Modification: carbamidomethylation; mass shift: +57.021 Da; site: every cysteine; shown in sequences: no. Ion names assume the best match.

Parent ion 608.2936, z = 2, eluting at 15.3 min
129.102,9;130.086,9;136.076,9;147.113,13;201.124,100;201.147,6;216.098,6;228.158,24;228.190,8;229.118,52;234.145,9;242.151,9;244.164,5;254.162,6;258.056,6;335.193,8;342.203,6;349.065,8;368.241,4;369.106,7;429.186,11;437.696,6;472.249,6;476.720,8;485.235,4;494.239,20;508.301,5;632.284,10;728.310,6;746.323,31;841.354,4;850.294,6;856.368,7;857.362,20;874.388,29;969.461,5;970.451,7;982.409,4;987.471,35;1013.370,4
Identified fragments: 147.11 y1, 234.15 y2, 335.19 y3, 472.25 y4, 632.28 y5, 746.32 y6, 874.39 y7, 437.70 y7++, 987.47 y8, 494.24 y8++, 229.12 b2, 342.20 b3, 129.10 y1-H2O, 130.09 y1-NH3, 728.31 y6-H2O, 856.37 y7-H2O, 857.36 y7-NH3, 429.19 y7-NH3++, 969.46 y8-H2O, 970.45 y8-NH3, 485.24 y8-H2O++, 201.12 a2, 242.15 int LQ
Best hit: DILQNCHTSK
Reliability: confident
Competing matches: none
Formula: C49H82N16O18S

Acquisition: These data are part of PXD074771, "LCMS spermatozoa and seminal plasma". Sample species: Equus caballus. Sample details: material: spermatozoa (semen pellet). Cleavage enzyme: trypsin. How were the spectra acquired? On Q Exactive HF, using HCD.